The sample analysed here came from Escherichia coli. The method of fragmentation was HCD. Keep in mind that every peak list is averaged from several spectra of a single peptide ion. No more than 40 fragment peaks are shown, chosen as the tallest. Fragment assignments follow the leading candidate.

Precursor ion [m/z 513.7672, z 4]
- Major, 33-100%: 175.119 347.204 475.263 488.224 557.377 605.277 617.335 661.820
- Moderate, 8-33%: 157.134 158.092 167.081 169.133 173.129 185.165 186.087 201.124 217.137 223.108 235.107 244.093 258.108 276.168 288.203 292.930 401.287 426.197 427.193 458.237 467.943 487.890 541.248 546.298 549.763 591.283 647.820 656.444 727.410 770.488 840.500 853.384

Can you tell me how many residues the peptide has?
It has 18 residues.

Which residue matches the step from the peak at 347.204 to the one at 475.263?
Gap: 128.059 | Match: glutamine (Q) | Residue mass: 128.059

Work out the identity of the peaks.
y1-NH3	158.092
int VT-CO	173.129
y1	175.119
int VT	201.124
int EQ	258.108
y2	276.168
y3	347.204
b7²⁺	427.193
y4-NH3	458.237
y4	475.263
b9²⁺	541.248
y5	546.298
b10²⁺	605.277
y6	617.335
b11²⁺	661.820
b7	853.384

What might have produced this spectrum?
#1 DDVTREHVEQILAAQATR 0.99

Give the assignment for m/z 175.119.
The peak at m/z 175.119 is y1: the last residue (R), charge 1+.

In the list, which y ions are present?
y1, y2, y3, y4, y5 and y6.